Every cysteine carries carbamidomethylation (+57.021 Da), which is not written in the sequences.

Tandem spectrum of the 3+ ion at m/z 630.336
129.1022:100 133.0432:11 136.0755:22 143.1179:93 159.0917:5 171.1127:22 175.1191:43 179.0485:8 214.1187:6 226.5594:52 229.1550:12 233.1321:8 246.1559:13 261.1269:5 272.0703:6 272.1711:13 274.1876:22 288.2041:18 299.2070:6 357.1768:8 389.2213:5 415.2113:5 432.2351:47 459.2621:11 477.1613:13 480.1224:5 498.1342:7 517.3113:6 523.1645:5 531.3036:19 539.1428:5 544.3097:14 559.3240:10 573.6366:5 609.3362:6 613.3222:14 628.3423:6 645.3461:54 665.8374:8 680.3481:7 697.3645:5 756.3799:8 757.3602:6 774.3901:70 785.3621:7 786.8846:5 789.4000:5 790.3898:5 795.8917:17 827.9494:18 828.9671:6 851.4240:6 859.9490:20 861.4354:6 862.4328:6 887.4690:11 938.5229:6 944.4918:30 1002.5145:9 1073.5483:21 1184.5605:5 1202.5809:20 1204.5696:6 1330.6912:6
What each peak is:
| m/z | ion |
|---|---|
| 143.1179 | a2 |
| 774.3901 | y6 |
| 645.3461 | y5 |
| 432.2351 | y3 |
| 175.1191 | y1 |
| 944.4918 | y8 |
| 171.1127 | b2 |
| 1073.5483 | y9 |
| 1202.5809 | y10 |
| 859.9490 | y14^2+ |
| 531.3036 | y4 |
| 827.9494 | y14-CH4SO^2+ |
| 795.8917 | y13^2+ |
| 246.1559 | y2 |
| 887.4690 | y7 |
| 559.3240 | b5 |
| 756.3799 | y6-H2O |
| 665.8374 | y11^2+ |
| 357.1768 | int. IEN |
| 233.1321 | int. M[Oxidation]L-CO |
| 757.3602 | y6-NH3 |
| 214.1187 | int. NV |
| 851.4240 | y14-NH3^2+ |
| 299.2070 | b3 |
| 159.0917 | imm(W) |
| 1184.5605 | y10-H2O |
| 389.2213 | int. KM[Oxidation]L |
| 573.6366 | y14^3+ |
| 261.1269 | int. M[Oxidation]L |
| 415.2113 | y3-NH3 |
Match: AVKM[Oxidation]LKEEGIENVWAR
Certainty: high, 99%
Calculated monoisotopic mass: 1887.9877 Da
Explained intensity: 58%
Bonds covered: 13 of 15
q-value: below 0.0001
Organism: Fervidobacterium pennivorans
Residues the ladder does not order: A1-V2, M4-L5

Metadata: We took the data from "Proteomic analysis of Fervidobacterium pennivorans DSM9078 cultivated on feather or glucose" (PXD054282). Organism(s): Fervidobacterium pennivorans DSM 9078. Recorded for this sample: strain: DSM 9078; genome: CP003260. Digestion protease: trypsin. Data were collected on Orbitrap Exploris 480.